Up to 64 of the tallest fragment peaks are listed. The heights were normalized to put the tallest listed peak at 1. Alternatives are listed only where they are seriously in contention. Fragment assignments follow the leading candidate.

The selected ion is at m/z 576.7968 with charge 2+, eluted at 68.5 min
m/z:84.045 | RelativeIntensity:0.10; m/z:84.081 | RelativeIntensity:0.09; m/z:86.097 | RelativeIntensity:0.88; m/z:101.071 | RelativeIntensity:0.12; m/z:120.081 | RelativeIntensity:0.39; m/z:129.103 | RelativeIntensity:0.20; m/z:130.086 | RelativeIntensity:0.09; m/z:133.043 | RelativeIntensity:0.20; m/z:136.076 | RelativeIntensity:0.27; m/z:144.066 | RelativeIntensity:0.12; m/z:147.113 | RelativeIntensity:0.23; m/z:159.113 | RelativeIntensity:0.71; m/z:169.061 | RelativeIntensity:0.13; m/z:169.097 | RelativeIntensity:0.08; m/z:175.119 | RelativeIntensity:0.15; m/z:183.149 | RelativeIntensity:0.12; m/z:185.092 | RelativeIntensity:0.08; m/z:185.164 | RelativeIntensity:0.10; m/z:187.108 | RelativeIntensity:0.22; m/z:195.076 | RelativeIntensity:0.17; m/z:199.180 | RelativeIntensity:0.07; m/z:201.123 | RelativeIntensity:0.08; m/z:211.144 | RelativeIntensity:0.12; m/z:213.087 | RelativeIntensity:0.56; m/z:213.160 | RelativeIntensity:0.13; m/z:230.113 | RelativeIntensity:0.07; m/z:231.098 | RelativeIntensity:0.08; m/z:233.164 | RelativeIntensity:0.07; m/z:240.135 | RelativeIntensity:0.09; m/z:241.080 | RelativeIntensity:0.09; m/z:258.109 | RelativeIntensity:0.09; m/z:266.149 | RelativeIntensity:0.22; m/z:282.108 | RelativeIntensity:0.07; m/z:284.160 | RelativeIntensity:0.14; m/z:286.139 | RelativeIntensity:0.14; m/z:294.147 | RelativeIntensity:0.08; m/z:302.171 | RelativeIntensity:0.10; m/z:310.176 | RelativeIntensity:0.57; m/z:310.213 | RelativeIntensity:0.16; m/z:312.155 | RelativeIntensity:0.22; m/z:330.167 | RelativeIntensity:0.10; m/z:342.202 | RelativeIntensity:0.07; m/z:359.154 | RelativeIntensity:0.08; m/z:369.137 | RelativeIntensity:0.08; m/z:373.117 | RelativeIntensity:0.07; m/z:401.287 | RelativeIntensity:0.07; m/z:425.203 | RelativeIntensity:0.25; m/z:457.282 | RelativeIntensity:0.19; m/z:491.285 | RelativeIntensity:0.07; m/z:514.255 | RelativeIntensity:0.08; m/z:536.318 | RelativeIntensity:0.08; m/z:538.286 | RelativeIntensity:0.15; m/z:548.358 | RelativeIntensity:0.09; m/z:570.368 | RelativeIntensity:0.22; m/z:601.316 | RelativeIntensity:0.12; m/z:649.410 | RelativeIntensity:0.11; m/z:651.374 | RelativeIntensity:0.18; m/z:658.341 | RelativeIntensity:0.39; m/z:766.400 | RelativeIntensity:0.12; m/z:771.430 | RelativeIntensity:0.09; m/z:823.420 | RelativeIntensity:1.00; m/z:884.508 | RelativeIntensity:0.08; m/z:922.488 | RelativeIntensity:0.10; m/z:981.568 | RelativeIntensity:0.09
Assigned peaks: 147.113 (y1 +K) | 310.176 (y2 +Y) | 425.203 (y3 +D) | 538.286 (y4 +L) | 651.374 (y5 +I) | 766.400 (y6 +D) | 823.420 (y7 +G) | 922.488 (y8 +V) | 144.066 (b1 +[Acetyl]-T) | 231.098 (b2 +S) | 330.167 (b3 +V) | 129.103 (y1-H2O) | 130.086 (y1-NH3) | 213.087 (b2-H2O) | 312.155 (b3-H2O) | 302.171 (a3) | 159.113 (internal SV-CO) | 169.097 (internal SV-H2O) | 187.108 (internal SV) | 286.139 (internal GDI) | 342.202 (internal DIL) | 359.154 (internal SVGD) | 84.081 (immonium K-NH3) | 86.097 (immonium L/I) | 136.076 (immonium Y)
Proposed peptide: [Acetyl]-TSVGDILDYK
Est. probability: 0.90
Alternatives: none
Mods: acetylation on the N-terminus
Theoretical neutral mass: 1151.5710 Da
Precursor mass error: +7.0 ppm
Explained intensity: 57%
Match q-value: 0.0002
Measured neutral mass: 1151.579 Da
Stretches of unproven order: none

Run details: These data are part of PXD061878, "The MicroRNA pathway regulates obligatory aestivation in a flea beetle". The sample was taken from Psylliodes chrysocephalus. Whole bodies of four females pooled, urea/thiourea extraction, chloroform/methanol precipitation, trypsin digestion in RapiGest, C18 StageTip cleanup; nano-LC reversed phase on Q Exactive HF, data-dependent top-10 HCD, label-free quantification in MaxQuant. Sample conditions: material: whole body, adult females (pool of 4). Proteolysis was carried out with trypsin. Precursor fragmentation: HCD.